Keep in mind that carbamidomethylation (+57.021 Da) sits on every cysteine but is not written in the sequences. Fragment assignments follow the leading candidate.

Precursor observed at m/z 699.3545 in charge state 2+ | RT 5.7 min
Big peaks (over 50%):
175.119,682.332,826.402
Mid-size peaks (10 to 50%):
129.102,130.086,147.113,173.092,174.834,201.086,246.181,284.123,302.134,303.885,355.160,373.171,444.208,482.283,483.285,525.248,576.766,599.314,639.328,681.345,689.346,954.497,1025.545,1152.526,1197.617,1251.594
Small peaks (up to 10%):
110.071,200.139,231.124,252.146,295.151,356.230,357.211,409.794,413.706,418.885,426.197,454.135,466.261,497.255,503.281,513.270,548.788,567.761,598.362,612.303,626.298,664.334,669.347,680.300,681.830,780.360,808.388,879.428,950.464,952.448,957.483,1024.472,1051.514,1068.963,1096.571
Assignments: 147.113 y1, 246.181 y2, 503.281 y4, 689.346 y6, 826.402 y7, 413.706 y7(2+), 954.497 y8, 513.270 y9(2+), 1096.571 y10, 548.788 y10(2+), 1197.617 y11, 599.314 y11(2+), 201.086 b2, 302.134 b3, 373.171 b4, 444.208 b5, 1024.472 b10, 1152.526 b11, 576.766 b11(2+), 1251.594 b12, 626.298 b12(2+), 129.102 y1-H2O, 130.086 y1-NH3, 356.230 y3-H2O, 357.211 y3-NH3, 808.388 y7-H2O, 284.123 b3-H2O, 355.160 b4-H2O, 426.197 b5-H2O, 567.761 b11-H2O(2+), 173.092 a2, 200.139 internal AK, 110.071 H immonium
Match: AETAAKHGEEQVK, probability 99%
Mods: none
Molecular formula: C58H96N18O22
Matched intensity: 60%
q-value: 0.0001
Observed mass: 1396.694 Da
Order not fixed by the main ion series: A1-E2, G8-E9

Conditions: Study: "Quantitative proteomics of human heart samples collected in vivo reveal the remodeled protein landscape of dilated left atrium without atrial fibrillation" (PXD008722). Biological source: Homo sapiens. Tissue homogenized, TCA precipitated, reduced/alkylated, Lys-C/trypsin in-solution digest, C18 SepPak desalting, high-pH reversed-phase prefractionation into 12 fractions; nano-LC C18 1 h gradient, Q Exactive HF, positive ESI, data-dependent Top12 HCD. Experimental condition: material: right atrium biopsy; clinical group: mitral valve regurgitation; fraction: 2. Cleaved with trypsin. Fragmentation: HCD.